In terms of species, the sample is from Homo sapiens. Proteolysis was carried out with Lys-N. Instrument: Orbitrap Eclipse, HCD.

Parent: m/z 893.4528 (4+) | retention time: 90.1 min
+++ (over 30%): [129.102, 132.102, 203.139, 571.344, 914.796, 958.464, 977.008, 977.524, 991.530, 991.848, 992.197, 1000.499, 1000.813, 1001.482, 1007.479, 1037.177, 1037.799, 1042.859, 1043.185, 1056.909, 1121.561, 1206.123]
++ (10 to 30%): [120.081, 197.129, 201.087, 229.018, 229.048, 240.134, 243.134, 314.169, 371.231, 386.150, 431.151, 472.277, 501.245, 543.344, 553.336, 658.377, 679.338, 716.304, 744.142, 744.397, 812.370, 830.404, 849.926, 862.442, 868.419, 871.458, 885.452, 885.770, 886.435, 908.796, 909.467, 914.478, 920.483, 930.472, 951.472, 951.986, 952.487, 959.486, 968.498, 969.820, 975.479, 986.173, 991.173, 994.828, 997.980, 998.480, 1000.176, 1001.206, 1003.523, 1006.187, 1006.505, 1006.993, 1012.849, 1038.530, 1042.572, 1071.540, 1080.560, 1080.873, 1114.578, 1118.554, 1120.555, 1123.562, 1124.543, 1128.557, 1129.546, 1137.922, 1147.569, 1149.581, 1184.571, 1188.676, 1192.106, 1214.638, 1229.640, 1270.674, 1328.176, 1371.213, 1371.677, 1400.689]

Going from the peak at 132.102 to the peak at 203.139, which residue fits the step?
The observed gap, 71.037, agrees with the residue mass of alanine (A), 71.037.

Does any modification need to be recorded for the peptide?
Yes, this peptide has carbamidomethylation on C19 and carbamidomethylation on C27.

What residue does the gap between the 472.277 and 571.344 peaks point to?
Gap of 99.067 observed, consistent with residue mass 99.068 for valine (V).

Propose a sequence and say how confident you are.
KELTVSNNDINEAGVRVLC(cam)QGLKDSPC(cam)QLEAL
Posterior probability: 99%

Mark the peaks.
  1043.185 b28+++ isotope
  1001.482 b9
  203.139 y2
  132.102 y1
  1042.859 b28+++
  571.344 b5
  1206.123 b22++
  977.008 b18++
  1000.813 y27+++
  1114.578 b10
  1123.562 b30+++
  1149.581 b21++
  885.452 b24+++
  1000.176 b27+++
  501.245 b9++
  240.134 b2-H2O
  830.404 y7
  386.150 int. PC(cam)Q
  431.151 int. SNND
  1080.560 b29+++
  371.231 b3
  914.478 b25+++
  314.169 y3-H2O
  472.277 b4
  658.377 b6
  968.498 b18-NH3++
  920.483 b17++
  553.336 b5-H2O
  679.338 b12++
  862.442 b16-NH3++
  1371.213 b25++

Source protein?
Ribonuclease inhibitor (RNH1, P13489), residues 173 to 204.

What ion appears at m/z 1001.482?
The peak at m/z 1001.482 is assigned to b9, which represents the first 9 residues (KELTVSNND), charge 1+.